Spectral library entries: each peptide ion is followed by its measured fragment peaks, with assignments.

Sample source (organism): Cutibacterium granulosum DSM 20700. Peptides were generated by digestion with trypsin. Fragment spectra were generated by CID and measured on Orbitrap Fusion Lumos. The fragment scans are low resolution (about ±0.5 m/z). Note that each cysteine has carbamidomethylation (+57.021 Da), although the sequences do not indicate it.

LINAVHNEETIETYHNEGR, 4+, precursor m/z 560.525
199.2	46 a2
200.1	7
227.1	59 b2
228.1	5
249.1	13
272.1	6
277.2	14
341.2	11 b3
374.2	6
412.2	6 b4
431.3	11
438.8	9 y7 2+
446.3	6
462.9	5
475.4	8 y4
494.4	5
504.0	11
510.7	16 b9 2+
511.6	6
516.1	8
524.3	9
525.5	11
532.1	13
538.2	6
539.2	9
542.6	36
543.4	14
544.4	5
545.4	28
546.3	15
548.6	11
551.2	10
552.0	45
554.2	7
555.3	9
571.2	6
577.3	6
588.4	6
610.3	19 y10 2+ or y15 3+
617.0	14
620.5	5
632.3	6
633.6	10
641.0	5
647.3	11
648.5	6
652.4	6
656.4	7
659.5	6
660.5	13
666.1	22
670.8	5
671.7	100 y17 3+
672.3	87
673.2	10
674.9	5 y11 2+
682.4	7 b12 2+
703.0	40
704.0	7
709.8	8
710.9	8
735.2	5
762.0	5
797.0	5
How sure: very strong

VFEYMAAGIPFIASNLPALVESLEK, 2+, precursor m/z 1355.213
477.3	2
548.4	2
605.4	5 y5
606.2	2
704.5	2 y6
706.5	3
707.4	2
713.4	4 a6
741.3	2
781.5	2
812.4	5 b7
813.6	2 b7 M+1
817.4	3
851.4	3 b8-H2O
852.5	3 b8-NH3
853.3	2 b8-NH3 M+1
869.4	11 b8
870.5	8
883.4	7
884.3	3
889.5	2
911.5	3
912.5	2
937.5	2
954.6	4 a9
955.5	2
964.5	6 b9-H2O
965.4	4
982.6	40 b9
983.6	18 b9 M+1
984.6	3
985.6	16 y9
986.6	9 y9 M+1
987.6	2
1098.7	3 y10
1099.6	3
1212.8	5 y11
1227.6	3
1299.9	10 y12
1300.9	5 y12 M+1
1339.6	3
1370.9	13 y13
1371.8	7 y13 M+1
1410.9	3 b13
1412.0	2 b13 M+1
1484.9	2
1497.9	2 b14
1498.8	2 b14 M+1
1712.1	4
1725.0	8 b16
1726.0	8 b16 M+1
1726.9	2
1728.1	95 y16
1729.1	100 y16 M+1
1730.1	25
1730.9	2
1841.2	2 y17
1842.1	3
1898.2	5 y18
1899.2	9
1900.2	3
1969.2	3 y19
1970.2	4 y19 M+1
1971.2	2
How sure: very strong

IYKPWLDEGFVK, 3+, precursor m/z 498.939
173.1	3
199.2	13
227.2	18
249.1	30 a2
250.2	4
277.2	17 b2
292.2	5
347.8	4 y6 2+
356.2	8
367.2	3
379.1	4
385.2	4
387.2	7
388.0	7
401.3	11 b6 2+
404.3	4 y7 2+
428.3	6
431.2	3
441.9	4
450.3	14 y4
458.8	5 b7 2+
466.1	4
469.3	7
477.9	6
481.3	5
489.9	6
493.0	3
507.3	5
518.4	4
525.3	5
529.4	7
532.8	9
533.4	4
546.0	6 y9 2+
547.2	3
555.9	6
556.6	3
561.2	3
568.4	3
570.3	3
579.3	14 y5
580.3	3 y5 M+1
582.6	3
605.6	5
610.1	89 y10 2+
616.7	3
632.5	3
634.2	4
640.5	3
642.4	16
646.7	3
662.2	17
665.4	3
688.4	6 b5
691.6	100 y11 2+
692.5	9
694.4	33 y6
695.3	11 y6 M+1
771.5	51
772.1	4
801.5	5 b6
807.5	4 y7
1090.6	9 y9
1091.7	9
How sure: very strong